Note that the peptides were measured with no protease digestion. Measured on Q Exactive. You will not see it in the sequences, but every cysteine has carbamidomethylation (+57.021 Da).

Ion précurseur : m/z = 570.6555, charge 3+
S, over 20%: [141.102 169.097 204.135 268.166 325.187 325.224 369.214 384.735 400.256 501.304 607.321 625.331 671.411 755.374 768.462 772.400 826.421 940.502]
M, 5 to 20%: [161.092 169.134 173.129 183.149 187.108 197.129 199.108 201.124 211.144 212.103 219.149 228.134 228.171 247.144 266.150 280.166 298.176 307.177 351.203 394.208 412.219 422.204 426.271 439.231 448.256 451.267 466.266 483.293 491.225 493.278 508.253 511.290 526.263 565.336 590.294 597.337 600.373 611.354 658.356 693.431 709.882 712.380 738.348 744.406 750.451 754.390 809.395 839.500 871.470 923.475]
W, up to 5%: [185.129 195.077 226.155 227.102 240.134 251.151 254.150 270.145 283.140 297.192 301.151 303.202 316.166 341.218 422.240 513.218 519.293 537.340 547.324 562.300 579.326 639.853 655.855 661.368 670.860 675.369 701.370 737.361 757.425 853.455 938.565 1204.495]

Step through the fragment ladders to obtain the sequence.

With m/z 570.6555 and charge 3+, the precursor has a neutral mass of 1708.945 Da.

y ions, from the C-terminus, starting at water plus a proton (19.018):
y2 204.135: +185.117 = a gap (could be G + K, in either order)
y3 303.202: +99.067 = V
y4 400.256: +97.054 = P
y5 501.304: +101.048 = T
y6 600.373: +99.069 = V
y7 671.411: +71.038 = A
y8 768.462: +97.051 = P
y9 839.500: +71.038 = A
y10 938.565: +99.065 = V
What is left from the last y ion to MH+: 771.39 = a gap that this step does not resolve

b-ion ladder, read starting at the N-terminus, from a single proton (1.007):
b2 212.103: +211.096 = a gap (could be N + P, in either order)
b3 325.187: +113.084 = L/I
b4 439.231: +114.044 = N
b5 526.263: +87.032 = S
b6 625.331: +99.068 = V
b7 772.400: +147.069 = F
b8 871.470: +99.070 = V

Together the steps give <gap 211.096>LNSVFVAPAVTPV<gap 185.117>, with each open stretch written as its mass. Any L could be I.

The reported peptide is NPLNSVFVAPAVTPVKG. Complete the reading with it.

Gap 211.096 -> NP (211.096)
Gap 185.117 -> KG (185.116)
The peptide's calculated mass is 1708.951 Da.

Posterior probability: 90%
Marked peaks:
204.135 → y2
303.202 → y3
400.256 → y4
501.304 → y5
600.373 → y6
671.411 → y7
768.462 → y8
384.735 → y8²⁺
839.500 → y9
938.565 → y10
212.103 → b2
325.187 → b3
439.231 → b4
526.263 → b5
625.331 → b6
772.400 → b7
871.470 → b8
187.108 → y2-NH3
483.293 → y5-H2O
750.451 → y8-H2O
195.077 → b2-NH3
307.177 → b3-H2O
422.204 → b4-NH3
508.253 → b5-H2O
607.321 → b6-H2O
754.390 → b7-H2O
755.374 → b7-NH3
853.455 → b8-H2O
297.192 → a3
597.337 → a6
744.406 → a7
141.102 → int. AP-CO
169.097 → int. AP
169.134 → int. PV-CO
173.129 → int. VT-CO
183.149 → int. PL-CO
197.129 → int. PV
199.108 → int. TP
201.124 → int. VT
211.144 → int. PL
219.149 → int. VF-CO
228.134 → int. LN
228.171 → int. VK
240.134 → int. APA
247.144 → int. VF
268.166 → int. VAP
280.166 → int. VTP-H2O
283.140 → int. NSV-H2O
298.176 → int. VTP
301.151 → int. NSV
325.224 → int. PVK
369.214 → int. PAVT
412.219 → int. PLNS
426.271 → int. TPVK
466.266 → int. PAVTP
511.290 → int. PLNSV
565.336 → int. PAVTPV
658.356 → int. PLNSVF